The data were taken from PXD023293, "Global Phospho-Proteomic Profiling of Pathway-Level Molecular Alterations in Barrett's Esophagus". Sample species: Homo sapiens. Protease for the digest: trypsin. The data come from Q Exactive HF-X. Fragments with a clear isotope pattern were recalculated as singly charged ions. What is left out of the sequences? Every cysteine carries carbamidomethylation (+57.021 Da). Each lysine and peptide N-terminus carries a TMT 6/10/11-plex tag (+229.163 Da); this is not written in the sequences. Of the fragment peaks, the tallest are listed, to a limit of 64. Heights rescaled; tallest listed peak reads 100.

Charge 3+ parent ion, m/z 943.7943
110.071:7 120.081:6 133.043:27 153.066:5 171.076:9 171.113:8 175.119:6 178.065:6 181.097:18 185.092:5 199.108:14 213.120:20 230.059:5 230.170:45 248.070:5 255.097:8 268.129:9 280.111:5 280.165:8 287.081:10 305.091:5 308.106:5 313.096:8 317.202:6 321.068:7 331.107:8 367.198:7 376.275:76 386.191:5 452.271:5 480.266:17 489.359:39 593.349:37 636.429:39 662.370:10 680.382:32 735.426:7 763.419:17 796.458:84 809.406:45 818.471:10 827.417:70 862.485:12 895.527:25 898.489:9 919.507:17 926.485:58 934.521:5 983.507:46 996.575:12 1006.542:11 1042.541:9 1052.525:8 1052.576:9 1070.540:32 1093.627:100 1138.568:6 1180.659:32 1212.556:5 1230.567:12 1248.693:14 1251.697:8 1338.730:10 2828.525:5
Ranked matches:
- SYLSM(+15.99)VGSCCTSASPTVCFLK (0.99)
Formula: C115[13C]8H199N27[15N]2O38S4 | Theoretical neutral mass: 2828.3623 Da | Mass error: -0.4 ppm | From protein: Vitamin D-binding protein (GC, P02774) | Neutral mass: 2828.361 Da | Order taken from the database: C10-T11
Marked peaks: 376.275 -> y1+ +K; 489.359 -> y2+ +L; 636.429 -> y3+ +F; 796.458 -> y4+ +C; 895.527 -> y5+ +V; 996.575 -> y6+ +T; 1093.627 -> y7+ +P; 1180.659 -> y8+ +S; 1251.697 -> y9+ +A; 1338.730 -> y10+ +S; 317.202 -> b1+ +S; 480.266 -> b2+ +Y; 593.349 -> b3+ +L; 680.382 -> b4+ +S; 827.417 -> b5+ +M(+15.99); 926.485 -> b6+ +V; 983.507 -> b7+ +G; 1070.540 -> b8+ +S; 1230.567 -> b9+ +C; 662.370 -> b4-H2O+; 763.419 -> b5-CH4SO+; 809.406 -> b5-H2O+; 862.485 -> b6-CH4SO+; 919.507 -> b7-CH4SO+; 1006.542 -> b8-CH4SO+; 1052.525 -> b8-H2O+; 1212.556 -> b9-H2O+; 452.271 -> a2+; 898.489 -> a6+; 1042.541 -> a8+; 171.113 -> internal-PT-CO; 181.097 -> internal-PT-H2O; 185.092 -> internal-SP; 199.108 -> internal-PT; 230.059 -> internal-SC-H2O; 248.070 -> internal-SC; 280.111 -> internal-CF-CO; 287.081 -> internal-GSC-H2O; 305.091 -> internal-GSC; 308.106 -> internal-CF; 321.068 -> internal-CC; 120.081 -> Imm-F; 133.043 -> Imm-C(cam); 230.170 -> whole tag